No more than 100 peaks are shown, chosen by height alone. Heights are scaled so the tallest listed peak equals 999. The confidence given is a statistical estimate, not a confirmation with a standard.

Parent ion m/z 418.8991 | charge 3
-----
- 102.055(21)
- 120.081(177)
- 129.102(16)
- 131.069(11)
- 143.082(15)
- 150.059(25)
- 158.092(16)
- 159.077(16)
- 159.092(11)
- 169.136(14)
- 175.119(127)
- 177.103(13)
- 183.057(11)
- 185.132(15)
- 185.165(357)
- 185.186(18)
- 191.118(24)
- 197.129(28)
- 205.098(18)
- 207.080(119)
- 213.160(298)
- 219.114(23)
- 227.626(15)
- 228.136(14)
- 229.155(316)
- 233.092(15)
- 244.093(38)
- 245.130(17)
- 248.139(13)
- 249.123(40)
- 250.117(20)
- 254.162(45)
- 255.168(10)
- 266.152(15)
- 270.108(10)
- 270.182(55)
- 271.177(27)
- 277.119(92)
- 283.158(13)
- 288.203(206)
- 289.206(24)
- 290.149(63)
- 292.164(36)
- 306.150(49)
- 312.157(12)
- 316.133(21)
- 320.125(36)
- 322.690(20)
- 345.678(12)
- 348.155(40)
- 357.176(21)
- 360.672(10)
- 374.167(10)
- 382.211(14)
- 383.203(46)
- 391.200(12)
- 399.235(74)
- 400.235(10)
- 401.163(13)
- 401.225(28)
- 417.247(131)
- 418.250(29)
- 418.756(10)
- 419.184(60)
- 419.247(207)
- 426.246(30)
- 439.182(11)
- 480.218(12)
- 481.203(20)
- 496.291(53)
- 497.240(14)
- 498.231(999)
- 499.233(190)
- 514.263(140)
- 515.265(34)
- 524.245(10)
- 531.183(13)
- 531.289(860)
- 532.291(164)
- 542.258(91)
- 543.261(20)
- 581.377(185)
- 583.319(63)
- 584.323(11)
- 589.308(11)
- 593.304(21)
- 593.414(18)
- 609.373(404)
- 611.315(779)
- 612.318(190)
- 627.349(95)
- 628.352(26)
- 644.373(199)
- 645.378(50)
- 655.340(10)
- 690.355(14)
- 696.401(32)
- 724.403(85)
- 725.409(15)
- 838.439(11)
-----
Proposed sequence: RPEDILNEIR
P(correct): 0.99
Modified residues: none
Formula: C53H91N17O18
Monoisotopic mass: 1253.6728 Da
Precursor mass error: +2.1 ppm
Bonds covered: 8 of 9
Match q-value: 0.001
Neutral mass: 1253.675 Da
Order not shown by the fragments: R1-P2
Explained peaks:
- y1, 175.119
- y2, 288.203
- y3, 417.247
- y4, 531.289
- y4^2, 266.152
- y5, 644.373
- y5^2, 322.690
- b2, 254.162
- b3, 383.203
- b4, 498.231
- b5, 611.315
- b6, 724.403
- b7, 838.439
- y1-NH3, 158.092
- y2-NH3, 271.177
- y3-H2O, 399.235
- y4-NH3, 514.263
- y5-NH3, 627.349
- b4-H2O, 480.218
- b4-NH3, 481.203
- b5-H2O, 593.304
- a5, 583.319
- a6, 696.401
- internal-LN, 228.136
- internal-NE, 244.093
- internal-LNE, 357.176
- imm(E), 102.055
- y2 13C, 289.206
- y3-H2O 13C, 400.235
- y3 13C, 418.250
- b4 13C, 499.233
- y4-NH3 13C, 515.265
- y4 13C, 532.291
- a5 13C, 584.323
- b5 13C, 612.318
- y5-NH3 13C, 628.352
- y5 13C, 645.378
- b6 13C, 725.409

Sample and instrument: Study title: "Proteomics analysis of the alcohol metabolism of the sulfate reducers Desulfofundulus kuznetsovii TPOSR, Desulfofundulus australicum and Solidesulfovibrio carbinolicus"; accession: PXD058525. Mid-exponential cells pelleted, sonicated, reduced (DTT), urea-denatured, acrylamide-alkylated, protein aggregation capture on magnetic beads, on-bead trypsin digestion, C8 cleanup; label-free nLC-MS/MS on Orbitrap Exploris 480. Conditions of this sample: organism: Desulfofundulus kuznetsovii; strain: TPOSR; material: cells; genotype: wild type; treatment: electron donor: butanol; dose: 5 mM; medium: sulfate basal medium with cobalt and vitamin B12; time: mid-exponential phase; setting: 55 °C. The peptides result from digestion with trypsin. Tandem mass spectra were obtained on Orbitrap Exploris 480 by means of HCD fragmentation.